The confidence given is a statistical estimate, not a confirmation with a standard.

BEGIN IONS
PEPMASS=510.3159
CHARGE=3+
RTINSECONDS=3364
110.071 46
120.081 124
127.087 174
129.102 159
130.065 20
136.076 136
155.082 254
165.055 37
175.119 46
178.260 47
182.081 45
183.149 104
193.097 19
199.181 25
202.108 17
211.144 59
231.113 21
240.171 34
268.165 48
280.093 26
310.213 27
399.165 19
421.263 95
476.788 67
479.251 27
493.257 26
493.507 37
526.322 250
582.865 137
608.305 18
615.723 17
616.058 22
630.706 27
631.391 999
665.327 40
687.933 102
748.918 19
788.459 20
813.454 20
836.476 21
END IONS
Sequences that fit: {"GPLPIVVASPRGPLR": "90%"}
PTMs: none
Calculated mass: 1527.9249 Da
Precursor error: +0.6 ppm
Matched intensity: 70%
Backbone bonds with an ion: 6 of 14
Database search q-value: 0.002
Organism: Homo sapiens
Neutral mass: 1527.926 Da
Stretches of unproven order: G1-P2, V7-L14
Assigned peaks:
- y1, 175.12
- y9^2, 476.79
- y10^2, 526.32
- y11^2, 582.87
- y12^2, 631.39
- y12^3, 421.26
- y13^2, 687.93
- b2, 155.08
- b3, 268.17
- y8-17, 836.48
- a2, 127.09
- a3, 240.17
- PL-28 internal, 183.15
- PL internal, 211.14
- PIV internal, 310.21

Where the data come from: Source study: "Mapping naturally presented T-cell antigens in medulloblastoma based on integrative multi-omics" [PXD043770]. The sample was prepared from Homo sapiens. The sample: material: brain tumor tissue; clinical group: medulloblastoma; extract: HLA class II immunoprecipitation (Tü39 and L243). Enzyme: none (no digestion step). Mass spectrometer: Orbitrap Fusion Lumos. Fragmentation method: HCD.